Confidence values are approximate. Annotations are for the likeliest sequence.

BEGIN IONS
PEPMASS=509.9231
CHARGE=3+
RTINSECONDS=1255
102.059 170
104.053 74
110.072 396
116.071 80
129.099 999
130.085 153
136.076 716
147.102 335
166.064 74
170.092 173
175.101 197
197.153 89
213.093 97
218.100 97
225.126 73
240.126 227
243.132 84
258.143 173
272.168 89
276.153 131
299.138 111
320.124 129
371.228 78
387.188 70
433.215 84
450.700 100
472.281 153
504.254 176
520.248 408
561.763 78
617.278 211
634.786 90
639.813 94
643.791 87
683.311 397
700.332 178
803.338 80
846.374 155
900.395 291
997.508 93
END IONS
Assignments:
276.15	y2+
617.28	y5+
803.34	y7+
900.40	y8+
450.70	y8++
643.79	y11++
700.33	y12++
371.23	b3+
130.09	y1-NH3+
258.14	y2-H2O+
387.19	y3-H2O+
634.79	y11-H2O++
Proposed peptides:
1) KLEEKPGEPDEEK (confidence 0.99)
Mods: none
Formula: C65H106N16O26
Calculated monoisotopic mass: 1526.7464 Da
Bonds covered: 7 of 12
From protein: Family with sequence similarity 114 member A1 (FAM114A1, A0A8V0YQR5)
Neutral mass: 1526.747 Da
Peptide ends: one end was not made by the enzyme
Order not shown by the fragments: E4-K5, G7-E8, P9-E11, E12-K13

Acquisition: The origin of the sample is Gallus gallus. Conditions of this sample: strain: specific-pathogen-free White Leghorn; material: spleen; time: 4 days post-infection. The protein sample was treated with trypsin for digestion. The spectra were recorded on Q Exactive.